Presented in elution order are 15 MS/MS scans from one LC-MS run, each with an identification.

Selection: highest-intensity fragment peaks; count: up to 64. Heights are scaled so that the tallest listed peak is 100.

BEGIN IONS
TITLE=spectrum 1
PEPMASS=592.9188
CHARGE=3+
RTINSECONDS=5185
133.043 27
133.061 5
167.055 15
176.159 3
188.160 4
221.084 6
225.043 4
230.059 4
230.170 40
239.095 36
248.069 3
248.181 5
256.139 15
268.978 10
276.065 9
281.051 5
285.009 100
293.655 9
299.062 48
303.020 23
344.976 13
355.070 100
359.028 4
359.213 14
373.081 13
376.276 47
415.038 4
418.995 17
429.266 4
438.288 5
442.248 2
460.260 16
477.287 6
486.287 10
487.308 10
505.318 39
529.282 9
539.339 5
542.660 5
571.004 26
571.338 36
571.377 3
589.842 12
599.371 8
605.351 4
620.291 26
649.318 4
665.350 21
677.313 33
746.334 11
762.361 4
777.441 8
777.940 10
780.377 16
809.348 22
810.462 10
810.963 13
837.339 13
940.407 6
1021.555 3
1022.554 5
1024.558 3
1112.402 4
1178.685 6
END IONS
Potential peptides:
1. [+229.1629]-ETC[+57.0215]GC[+57.0215]C[+57.0215]DC[+57.0215]EK[+229.1629] (prob. 0.99)
Explained intensity: 34%; Bonds covered: 9 of 9; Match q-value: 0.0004
Interpreted peaks: Imm-C(cam) at 133.043, cleaved tag at 230.170, b1 at 359.213, y1 at 376.276, b2-H2O at 442.248, b2 at 460.260, y2-H2O at 487.308, y2 at 505.318, b3 at 620.291, a4 at 649.318, y3 at 665.350, b4 at 677.313, y4-H2O at 762.361, y4 at 780.377, a5 at 809.348, b5 at 837.339, y5 at 940.407, b7 at 1112.402

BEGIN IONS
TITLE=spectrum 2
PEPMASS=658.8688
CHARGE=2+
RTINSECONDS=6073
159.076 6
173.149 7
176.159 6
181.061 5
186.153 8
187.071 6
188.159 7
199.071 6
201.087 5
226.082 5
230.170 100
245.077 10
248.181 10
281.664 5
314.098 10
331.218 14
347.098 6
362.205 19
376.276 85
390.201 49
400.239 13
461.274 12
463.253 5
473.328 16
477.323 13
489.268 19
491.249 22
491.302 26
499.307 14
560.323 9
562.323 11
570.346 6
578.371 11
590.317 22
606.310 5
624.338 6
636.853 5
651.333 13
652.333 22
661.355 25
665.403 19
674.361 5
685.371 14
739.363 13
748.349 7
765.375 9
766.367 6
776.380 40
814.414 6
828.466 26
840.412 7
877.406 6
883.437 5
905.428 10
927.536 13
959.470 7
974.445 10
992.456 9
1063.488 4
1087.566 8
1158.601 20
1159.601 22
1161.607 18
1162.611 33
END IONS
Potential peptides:
1. [+229.1629]-C[+57.0215]VYSTTK[+229.1629] (prob. 0.99)
Explained intensity: 43%; Bonds covered: 6 of 6; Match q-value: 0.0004
Interpreted peaks: cleaved tag at 230.170, a1 at 362.205, y1 at 376.276, b1 at 390.201, a2 at 461.274, y2 at 477.323, b2 at 489.268, y3 at 578.371, a3 at 624.338, b3 at 652.333, y4 at 665.403, b4 at 739.363, y5 at 828.466, b5 at 840.412, y6 at 927.536

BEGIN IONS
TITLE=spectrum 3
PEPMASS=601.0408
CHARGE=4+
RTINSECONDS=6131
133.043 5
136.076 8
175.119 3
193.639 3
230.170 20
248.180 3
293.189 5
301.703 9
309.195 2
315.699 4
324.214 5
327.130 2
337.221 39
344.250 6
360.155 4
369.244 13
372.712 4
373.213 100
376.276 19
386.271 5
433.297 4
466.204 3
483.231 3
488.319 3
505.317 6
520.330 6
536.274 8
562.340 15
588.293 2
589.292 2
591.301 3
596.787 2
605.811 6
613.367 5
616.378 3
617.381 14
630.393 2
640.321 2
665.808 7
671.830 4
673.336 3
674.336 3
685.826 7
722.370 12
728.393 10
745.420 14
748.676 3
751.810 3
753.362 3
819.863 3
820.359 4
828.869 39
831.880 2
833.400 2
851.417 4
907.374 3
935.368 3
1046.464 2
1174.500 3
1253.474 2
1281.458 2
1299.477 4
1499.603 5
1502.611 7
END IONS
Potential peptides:
1. [+229.1629]-RPFDPNDRC[+57.0215]YEC[+57.0215]GEK[+229.1629] (prob. 0.99)
Explained intensity: 64%; Bonds covered: 10 of 14; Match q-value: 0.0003
Interpreted peaks: Imm-C(cam) at 133.043, Imm-Y at 136.076, b1++ at 193.639, cleaved tag at 230.170, b3++ at 315.699, DPN internal at 327.130, PFD internal at 360.155, b4++ at 373.213, y1 at 376.276, b1 at 386.271, PNDR internal at 483.231, y2 at 505.317, b7++ at 536.274, y3 at 562.340, p-NH3++++ at 596.787, b8-NH3++ at 605.811, b3-NH3 at 613.367, b3 at 630.393, y8++ at 665.808, b9-NH3++ at 685.826, y4 at 722.370, b4-NH3 at 728.393, b4 at 745.420, y11-H2O++ at 819.863, y11-NH3++ at 820.359, y11++ at 828.869, b11-NH3++ at 831.880, y5-H2O at 833.400, y5 at 851.417, y7 at 1174.500

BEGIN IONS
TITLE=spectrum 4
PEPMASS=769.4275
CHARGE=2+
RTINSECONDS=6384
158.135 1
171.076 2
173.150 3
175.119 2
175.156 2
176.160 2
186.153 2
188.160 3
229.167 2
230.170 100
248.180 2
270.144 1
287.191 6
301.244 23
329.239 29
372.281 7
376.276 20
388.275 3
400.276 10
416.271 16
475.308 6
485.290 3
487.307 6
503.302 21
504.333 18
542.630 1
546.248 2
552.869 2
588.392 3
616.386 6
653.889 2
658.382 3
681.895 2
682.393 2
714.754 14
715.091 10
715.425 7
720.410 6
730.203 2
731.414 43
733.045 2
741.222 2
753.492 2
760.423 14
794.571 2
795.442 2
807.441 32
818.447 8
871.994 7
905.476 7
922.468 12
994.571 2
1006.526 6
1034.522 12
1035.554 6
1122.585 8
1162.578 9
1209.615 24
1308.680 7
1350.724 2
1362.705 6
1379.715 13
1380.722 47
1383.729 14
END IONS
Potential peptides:
1. [+229.1629]-VSSIDSSEQK[+229.1629] (prob. 0.99)
Explained intensity: 69%; Bonds covered: 9 of 9; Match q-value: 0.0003
Interpreted peaks: cleaved tag at 230.170, a1 at 301.244, b1 at 329.239, y1 at 376.276, a2 at 388.275, b2 at 416.271, a3 at 475.308, b3-H2O at 485.290, y2-NH3 at 487.307, b3 at 503.302, y2 at 504.333, a4 at 588.392, b4 at 616.386, y4 at 720.410, b5 at 731.414, p-H2O++ at 760.423, y5 at 807.441, b6 at 818.447, b7 at 905.476, y6 at 922.468, a8 at 1006.526, b8 at 1034.522, y7 at 1035.554, y8 at 1122.585, b9 at 1162.578, y9 at 1209.615

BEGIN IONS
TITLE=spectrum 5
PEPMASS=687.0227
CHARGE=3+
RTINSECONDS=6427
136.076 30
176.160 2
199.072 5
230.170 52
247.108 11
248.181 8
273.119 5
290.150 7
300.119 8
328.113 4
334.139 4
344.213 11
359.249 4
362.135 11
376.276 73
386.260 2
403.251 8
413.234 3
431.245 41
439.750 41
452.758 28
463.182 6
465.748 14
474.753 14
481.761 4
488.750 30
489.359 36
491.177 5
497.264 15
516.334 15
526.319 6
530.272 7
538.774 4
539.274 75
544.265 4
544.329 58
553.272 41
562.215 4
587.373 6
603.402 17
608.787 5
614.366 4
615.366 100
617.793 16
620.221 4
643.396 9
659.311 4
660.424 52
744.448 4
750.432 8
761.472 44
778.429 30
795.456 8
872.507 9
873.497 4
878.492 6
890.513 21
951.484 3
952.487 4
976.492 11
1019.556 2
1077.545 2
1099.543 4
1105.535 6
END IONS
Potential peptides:
1. [+229.1629]-NSIAYM[+15.9949]DEETGNLK[+229.1629] (prob. 0.90)
Explained intensity: 61%; Bonds covered: 12 of 13; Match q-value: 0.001
Interpreted peaks: Imm-Y at 136.076, cleaved tag at 230.170, TGN internal at 273.119, b1 at 344.213, y1-NH3 at 359.249, y1 at 376.276, a2 at 403.251, b2-H2O at 413.234, b2 at 431.245, y2 at 489.359, a3 at 516.334, b3-H2O at 526.319, b3 at 544.329, a4 at 587.373, y3 at 603.402, b4 at 615.366, y4-NH3 at 643.396, y4 at 660.424, y5-NH3 at 744.448, a5 at 750.432, y5 at 761.472, b5 at 778.429, y6-H2O at 872.507, y6 at 890.513, b7-CH4SO at 976.492, y7 at 1019.556, b8-CH4SO at 1105.535

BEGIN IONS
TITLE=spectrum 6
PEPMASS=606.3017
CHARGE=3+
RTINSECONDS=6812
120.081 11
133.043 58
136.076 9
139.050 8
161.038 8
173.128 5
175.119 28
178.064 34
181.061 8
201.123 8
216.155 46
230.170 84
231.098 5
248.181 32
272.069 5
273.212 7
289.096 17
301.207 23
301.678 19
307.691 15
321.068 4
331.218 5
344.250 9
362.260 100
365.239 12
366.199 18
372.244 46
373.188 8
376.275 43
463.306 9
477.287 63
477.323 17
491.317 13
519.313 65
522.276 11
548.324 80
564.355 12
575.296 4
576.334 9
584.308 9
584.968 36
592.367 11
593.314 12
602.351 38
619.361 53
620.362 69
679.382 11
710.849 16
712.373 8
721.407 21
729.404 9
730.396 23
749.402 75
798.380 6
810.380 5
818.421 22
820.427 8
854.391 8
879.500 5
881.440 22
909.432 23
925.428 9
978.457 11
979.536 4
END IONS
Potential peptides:
1. [+229.1629]-EYAC[+57.0215]TAVDM[+15.9949]ISRR (prob. 0.90)
Explained intensity: 18%; Bonds covered: 6 of 12; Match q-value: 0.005
Interpreted peaks: Imm-C(cam) at 133.043, Imm-Y at 136.076, y1 at 175.119, cleaved tag at 230.170, y2 at 331.218, b2 at 522.276, p-CH4SO+++ at 584.968, b3 at 593.314, y6-CH4SO at 729.404, b5 at 854.391, b6 at 925.428

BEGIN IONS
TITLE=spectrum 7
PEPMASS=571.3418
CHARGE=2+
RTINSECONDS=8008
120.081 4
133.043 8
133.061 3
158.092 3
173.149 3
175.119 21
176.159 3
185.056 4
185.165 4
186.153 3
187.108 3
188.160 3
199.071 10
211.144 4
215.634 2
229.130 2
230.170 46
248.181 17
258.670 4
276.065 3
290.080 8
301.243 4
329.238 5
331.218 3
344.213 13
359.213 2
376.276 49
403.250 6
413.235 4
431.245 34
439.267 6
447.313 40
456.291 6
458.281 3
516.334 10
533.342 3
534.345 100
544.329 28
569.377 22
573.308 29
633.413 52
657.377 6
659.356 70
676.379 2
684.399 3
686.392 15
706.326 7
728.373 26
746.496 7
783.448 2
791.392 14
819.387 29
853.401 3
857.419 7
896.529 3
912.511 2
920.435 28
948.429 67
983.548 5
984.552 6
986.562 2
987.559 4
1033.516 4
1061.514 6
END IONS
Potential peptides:
1. [+229.1629]-VEDIPLAR (prob. 0.90)
Explained intensity: 19%; Bonds covered: 7 of 7; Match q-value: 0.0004
Interpreted peaks: y1-NH3 at 158.092, y1 at 175.119, y2-NH3 at 229.130, cleaved tag at 230.170, a1 at 301.243, b1 at 329.238, y4-NH3 at 439.267, y4 at 456.291, b2 at 458.281, y5 at 569.377, b3 at 573.308, y6 at 684.399, b4 at 686.392, b5 at 783.448, b6 at 896.529

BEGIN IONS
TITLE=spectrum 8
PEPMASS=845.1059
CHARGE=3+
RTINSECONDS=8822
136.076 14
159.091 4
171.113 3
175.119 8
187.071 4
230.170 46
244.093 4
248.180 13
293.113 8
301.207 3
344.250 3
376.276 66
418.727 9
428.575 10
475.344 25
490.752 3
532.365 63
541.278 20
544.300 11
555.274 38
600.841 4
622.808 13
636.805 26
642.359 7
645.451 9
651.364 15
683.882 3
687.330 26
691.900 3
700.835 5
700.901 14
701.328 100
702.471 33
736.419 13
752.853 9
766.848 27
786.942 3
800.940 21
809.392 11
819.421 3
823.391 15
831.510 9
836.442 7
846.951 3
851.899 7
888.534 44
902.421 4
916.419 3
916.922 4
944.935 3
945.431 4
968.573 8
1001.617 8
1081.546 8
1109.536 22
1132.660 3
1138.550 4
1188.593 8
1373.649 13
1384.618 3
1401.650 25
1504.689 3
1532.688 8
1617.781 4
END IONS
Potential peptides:
1. [+229.1629]-RTGYESGEYEMLGEGLGVK[+229.1629] (prob. 0.99)
Explained intensity: 73%; Bonds covered: 13 of 18; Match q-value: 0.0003
Interpreted peaks: Imm-Y at 136.076, LG internal at 171.113, GE internal at 187.071, cleaved tag at 230.170, GEG internal at 244.093, YE internal at 293.113, y1 at 376.276, b5++ at 418.727, y2 at 475.344, b7++ at 490.752, y3 at 532.365, b8++ at 555.274, b9++ at 636.805, y4 at 645.451, b10++ at 701.328, y5 at 702.471, b11++ at 766.848, b5-NH3 at 819.421, b12++ at 823.391, y6 at 831.510, b5 at 836.442, b13++ at 851.899, y7 at 888.534, b14++ at 916.419, b14++ isotope at 916.922, b15++ at 944.935, b15++ isotope at 945.431, y8 at 1001.617, a8 at 1081.546, b8 at 1109.536, y9 at 1132.660, a10 at 1373.649, b10-NH3 at 1384.618, b10 at 1401.650, a11 at 1504.689, b11 at 1532.688

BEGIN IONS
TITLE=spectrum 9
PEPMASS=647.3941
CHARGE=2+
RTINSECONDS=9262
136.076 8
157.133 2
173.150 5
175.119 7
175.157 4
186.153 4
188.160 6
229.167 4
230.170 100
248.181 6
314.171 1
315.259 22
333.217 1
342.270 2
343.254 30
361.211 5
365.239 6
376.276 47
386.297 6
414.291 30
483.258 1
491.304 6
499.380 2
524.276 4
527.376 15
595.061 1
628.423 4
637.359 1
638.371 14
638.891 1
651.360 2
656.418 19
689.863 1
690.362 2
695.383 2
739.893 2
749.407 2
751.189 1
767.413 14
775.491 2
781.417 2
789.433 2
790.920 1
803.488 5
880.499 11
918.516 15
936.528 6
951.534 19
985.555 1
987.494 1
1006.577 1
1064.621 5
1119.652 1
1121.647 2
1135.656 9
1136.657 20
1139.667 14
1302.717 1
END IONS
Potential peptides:
1. [+229.1629]-IALEFDK[+229.1629] (prob. 0.99)
Explained intensity: 72%; Bonds covered: 6 of 6; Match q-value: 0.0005
Interpreted peaks: cleaved tag at 230.170, ALE internal at 314.171, a1 at 315.259, b1 at 343.254, y1 at 376.276, a2 at 386.297, b2 at 414.291, y2 at 491.304, a3 at 499.380, b3 at 527.376, a4 at 628.423, y3 at 638.371, b4 at 656.418, y4-H2O at 749.407, y4 at 767.413, a5 at 775.491, b5 at 803.488, y5 at 880.499, b6 at 918.516, y6 at 951.534

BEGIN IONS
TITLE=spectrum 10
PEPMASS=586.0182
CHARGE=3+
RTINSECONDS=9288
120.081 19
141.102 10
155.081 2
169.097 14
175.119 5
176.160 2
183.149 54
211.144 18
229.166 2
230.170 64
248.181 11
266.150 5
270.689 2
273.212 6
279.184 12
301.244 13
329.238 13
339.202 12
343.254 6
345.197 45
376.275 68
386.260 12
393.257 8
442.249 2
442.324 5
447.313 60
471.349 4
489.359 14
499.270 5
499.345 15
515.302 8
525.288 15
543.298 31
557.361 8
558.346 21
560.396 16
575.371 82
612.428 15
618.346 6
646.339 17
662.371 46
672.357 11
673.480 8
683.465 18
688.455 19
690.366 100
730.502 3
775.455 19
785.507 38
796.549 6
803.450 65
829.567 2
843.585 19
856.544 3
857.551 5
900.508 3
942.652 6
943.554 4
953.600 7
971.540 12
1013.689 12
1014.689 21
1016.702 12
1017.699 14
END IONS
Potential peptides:
1. [+229.1629]-DPTFIPAPIQAK[+229.1629] (prob. 0.99)
Explained intensity: 74%; Bonds covered: 11 of 11; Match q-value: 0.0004
Interpreted peaks: Imm-F at 120.081, PA-CO internal at 141.102, PA internal at 169.097, IP-CO internal at 183.149, IP internal at 211.144, cleaved tag at 230.170, PAP internal at 266.150, PIQ internal at 339.202, b1 at 345.197, y1 at 376.275, y5++ at 393.257, b2 at 442.249, y2 at 447.313, a3 at 515.302, b3-H2O at 525.288, b3 at 543.298, y3-H2O at 557.361, y3-NH3 at 558.346, y3 at 575.371, a4 at 662.371, b4-H2O at 672.357, y4 at 688.455, b4 at 690.366, a5 at 775.455, y5 at 785.507, b5 at 803.450, y6 at 856.544, b6 at 900.508, y7 at 953.600, b7 at 971.540

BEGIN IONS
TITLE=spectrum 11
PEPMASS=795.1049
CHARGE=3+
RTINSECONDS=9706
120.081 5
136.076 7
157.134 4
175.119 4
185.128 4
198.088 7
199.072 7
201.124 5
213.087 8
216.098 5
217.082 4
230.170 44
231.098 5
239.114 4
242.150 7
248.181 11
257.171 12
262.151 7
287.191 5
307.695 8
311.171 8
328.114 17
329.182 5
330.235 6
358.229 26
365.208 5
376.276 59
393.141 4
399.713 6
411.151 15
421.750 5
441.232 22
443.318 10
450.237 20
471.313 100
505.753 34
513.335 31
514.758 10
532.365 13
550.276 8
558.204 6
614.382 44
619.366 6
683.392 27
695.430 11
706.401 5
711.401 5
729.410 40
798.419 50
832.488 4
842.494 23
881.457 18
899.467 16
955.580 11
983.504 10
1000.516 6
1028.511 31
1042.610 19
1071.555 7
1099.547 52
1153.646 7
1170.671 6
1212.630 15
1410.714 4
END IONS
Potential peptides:
1. [+229.1629]-GALPDDTEALQSLIDTHK[+229.1629] isolated at M+1 (prob. 0.90)
Explained intensity: 79%; Bonds covered: 16 of 17
Interpreted peaks: AL-CO internal at 157.134, AL internal at 185.128, QS-H2O internal at 198.088, DT-H2O internal at 199.072, SL internal at 201.124, PD internal at 213.087, QS internal at 216.098, DT internal at 217.082, cleaved tag at 230.170, TE internal at 231.098, TH internal at 239.114, LQ internal at 242.150, y2++ at 257.171, b1 at 287.191, y3++ at 307.695, LQS-H2O internal at 311.171, PDD internal at 328.114, LQS internal at 329.182, a2 at 330.235, b2 at 358.229, y4++ at 365.208, y1 at 376.276, y5++ at 421.750, a3 at 443.318, b3 at 471.313, y2 at 513.335, PDDTE internal at 558.204, y3 at 614.382, b5 at 683.392, y4-H2O at 711.401, y4 at 729.410, b6 at 798.419, y5 at 842.494, b7-H2O at 881.457, b7 at 899.467, y6 at 955.580, a8 at 1000.516, b8 at 1028.511, y7 at 1042.610, a9 at 1071.555, b9 at 1099.547, y8-NH3 at 1153.646, y8 at 1170.671, b10 at 1212.630

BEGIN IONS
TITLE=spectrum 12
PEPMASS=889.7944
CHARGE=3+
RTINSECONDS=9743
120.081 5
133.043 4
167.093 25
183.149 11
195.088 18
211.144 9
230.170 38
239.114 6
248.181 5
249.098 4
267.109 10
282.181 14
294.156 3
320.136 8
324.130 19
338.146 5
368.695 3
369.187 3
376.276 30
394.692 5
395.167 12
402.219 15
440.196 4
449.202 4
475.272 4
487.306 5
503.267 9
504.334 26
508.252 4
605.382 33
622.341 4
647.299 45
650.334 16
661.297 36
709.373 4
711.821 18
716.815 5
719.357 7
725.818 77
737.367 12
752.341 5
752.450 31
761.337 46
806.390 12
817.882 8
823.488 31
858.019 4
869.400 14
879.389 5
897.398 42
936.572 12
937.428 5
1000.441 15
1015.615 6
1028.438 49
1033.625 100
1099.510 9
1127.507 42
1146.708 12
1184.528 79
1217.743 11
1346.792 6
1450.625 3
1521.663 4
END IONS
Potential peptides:
1. [+229.1629]-GDTFSC[+57.0215]MVGHEALPLAFTQK[+229.1629] (prob. 0.99)
Explained intensity: 90%; Bonds covered: 18 of 19; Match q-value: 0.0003
Interpreted peaks: Imm-F at 120.081, Imm-C(cam) at 133.043, GH-CO internal at 167.093, LP-CO internal at 183.149, GH internal at 195.088, LP internal at 211.144, cleaved tag at 230.170, HE-CO internal at 239.114, HE-H2O internal at 249.098, HE internal at 267.109, ALP internal at 282.181, VGH internal at 294.156, HEA-H2O internal at 320.136, GHE internal at 324.130, HEA internal at 338.146, y1 at 376.276, GHEA internal at 395.167, b2 at 402.219, a3 at 475.272, y2-NH3 at 487.306, b3 at 503.267, y2 at 504.334, y3 at 605.382, a4 at 622.341, b4 at 650.334, b10++ at 661.297, a5 at 709.373, b11-H2O++ at 716.815, b5-H2O at 719.357, b11++ at 725.818, b5 at 737.367, y4 at 752.450, b12++ at 761.337, b13++ at 817.882, y5 at 823.488, a6 at 869.400, b6-H2O at 879.389, b6 at 897.398, y6 at 936.572, a7 at 1000.441, y7-H2O at 1015.615, b7 at 1028.438, y7 at 1033.625, a8 at 1099.510, b8 at 1127.507, y8 at 1146.708, b9 at 1184.528, y9 at 1217.743, y10 at 1346.792, b11 at 1450.625, b12 at 1521.663

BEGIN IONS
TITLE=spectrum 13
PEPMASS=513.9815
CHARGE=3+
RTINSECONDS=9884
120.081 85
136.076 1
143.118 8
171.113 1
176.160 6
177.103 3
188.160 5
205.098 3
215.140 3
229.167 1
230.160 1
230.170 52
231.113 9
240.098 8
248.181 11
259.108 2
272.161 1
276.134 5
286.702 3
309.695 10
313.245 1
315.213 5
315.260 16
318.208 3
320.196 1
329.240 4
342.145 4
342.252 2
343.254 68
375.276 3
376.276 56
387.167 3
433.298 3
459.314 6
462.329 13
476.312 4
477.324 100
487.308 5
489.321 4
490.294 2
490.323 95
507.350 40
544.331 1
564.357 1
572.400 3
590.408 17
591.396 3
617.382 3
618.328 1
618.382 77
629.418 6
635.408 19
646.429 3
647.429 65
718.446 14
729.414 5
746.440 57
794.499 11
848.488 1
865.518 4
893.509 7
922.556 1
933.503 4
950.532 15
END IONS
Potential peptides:
1. [+229.1629]-LFQQFGLTK[+229.1629] (prob. 0.99)
Explained intensity: 83%; Bonds covered: 8 of 8; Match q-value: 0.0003
Interpreted peaks: Imm-F at 120.081, GL-CO internal at 143.118, GL internal at 171.113, FG-CO internal at 177.103, FG internal at 205.098, LT internal at 215.140, y2-H2O++ at 230.160, cleaved tag at 230.170, GLT internal at 272.161, FQ internal at 276.134, y3-H2O++ at 286.702, y4-H2O++ at 315.213, a1 at 315.260, b1 at 343.254, y1 at 376.276, y2-H2O at 459.314, a2 at 462.329, y2 at 477.324, b2 at 490.323, y3-H2O at 572.400, y3 at 590.408, b3 at 618.382, y4-H2O at 629.418, y4 at 647.429, a4 at 718.446, b4-NH3 at 729.414, b4 at 746.440, y5 at 794.499, a5 at 865.518, b5 at 893.509, y6 at 922.556, b6-NH3 at 933.503, b6 at 950.532

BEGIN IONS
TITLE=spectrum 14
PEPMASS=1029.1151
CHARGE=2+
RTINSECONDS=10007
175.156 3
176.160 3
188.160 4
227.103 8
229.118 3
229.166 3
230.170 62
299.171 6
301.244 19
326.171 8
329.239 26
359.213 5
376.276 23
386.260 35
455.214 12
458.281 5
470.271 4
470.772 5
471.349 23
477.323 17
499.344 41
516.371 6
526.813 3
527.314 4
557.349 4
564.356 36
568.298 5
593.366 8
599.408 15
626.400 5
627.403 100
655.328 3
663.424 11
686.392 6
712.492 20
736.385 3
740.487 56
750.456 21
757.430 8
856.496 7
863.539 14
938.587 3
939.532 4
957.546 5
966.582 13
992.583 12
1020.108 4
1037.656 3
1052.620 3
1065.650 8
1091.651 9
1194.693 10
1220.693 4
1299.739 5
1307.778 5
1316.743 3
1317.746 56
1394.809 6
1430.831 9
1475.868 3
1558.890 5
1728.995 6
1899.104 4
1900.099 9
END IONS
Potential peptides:
1. [+229.1629]-VGIQLPEVELSVSTK[+229.1629] (prob. 0.99)
Explained intensity: 86%; Bonds covered: 14 of 14; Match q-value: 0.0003
Interpreted peaks: PE internal at 227.103, EV internal at 229.118, cleaved tag at 230.170, GIQ internal at 299.171, a1 at 301.244, PEV internal at 326.171, b1 at 329.239, y1 at 376.276, b2 at 386.260, PEVE internal at 455.214, a3 at 471.349, y2 at 477.323, b3 at 499.344, y3 at 564.356, PEVEL internal at 568.298, a4 at 599.408, b4 at 627.403, PEVELS internal at 655.328, y4 at 663.424, a5 at 712.492, b5 at 740.487, y5 at 750.456, y6 at 863.539, a7 at 938.587, b7 at 966.582, y7 at 992.583, p-H2O++ at 1020.108, a8 at 1037.656, b8 at 1065.650, y8 at 1091.651, b9 at 1194.693, y9 at 1220.693, y10-H2O at 1299.739, b10 at 1307.778, y10 at 1317.746, b11 at 1394.809, y11 at 1430.831, b12-H2O at 1475.868, y12 at 1558.890, y14 at 1728.995

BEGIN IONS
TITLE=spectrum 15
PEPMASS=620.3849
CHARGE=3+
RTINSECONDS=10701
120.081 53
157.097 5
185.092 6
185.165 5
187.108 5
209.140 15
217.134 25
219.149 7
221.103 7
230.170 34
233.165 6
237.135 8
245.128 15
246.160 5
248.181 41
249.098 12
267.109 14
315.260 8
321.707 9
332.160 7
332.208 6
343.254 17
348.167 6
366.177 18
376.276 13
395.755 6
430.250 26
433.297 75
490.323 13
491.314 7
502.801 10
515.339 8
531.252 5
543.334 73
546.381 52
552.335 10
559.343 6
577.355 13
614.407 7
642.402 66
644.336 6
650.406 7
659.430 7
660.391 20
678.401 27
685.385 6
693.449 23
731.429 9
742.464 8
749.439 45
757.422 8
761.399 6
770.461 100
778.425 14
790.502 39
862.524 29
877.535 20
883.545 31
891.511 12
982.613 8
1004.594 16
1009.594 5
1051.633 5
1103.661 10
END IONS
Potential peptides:
1. [+229.1629]-AELVQLVSPFLGK[+229.1629] (prob. 0.99)
Explained intensity: 60%; Bonds covered: 11 of 12; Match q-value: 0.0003
Interpreted peaks: Imm-F at 120.081, SP-CO internal at 157.097, SP internal at 185.092, VS internal at 187.108, PF-CO internal at 217.134, cleaved tag at 230.170, PF internal at 245.128, SPF internal at 332.160, y1 at 376.276, y5++ at 395.755, b2 at 430.250, y2 at 433.297, a3 at 515.339, b3 at 543.334, y3 at 546.381, a4 at 614.407, b4 at 642.402, y4 at 693.449, a5 at 742.464, b5 at 770.461, y5 at 790.502, y6 at 877.535, b6 at 883.545, b7 at 982.613, b8-H2O at 1051.633

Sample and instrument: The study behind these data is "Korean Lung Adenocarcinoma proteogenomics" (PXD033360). The analysed material came from Homo sapiens. Sample details: material: lung tissue; clinical group: never-smoker lung adenocarcinoma without EGFR or ALK alteration; extract: tryptic peptides, high-pH reversed-phase fraction, global proteome; fraction: 8. The digesting enzyme was trypsin. Instrument: Q Exactive, HCD.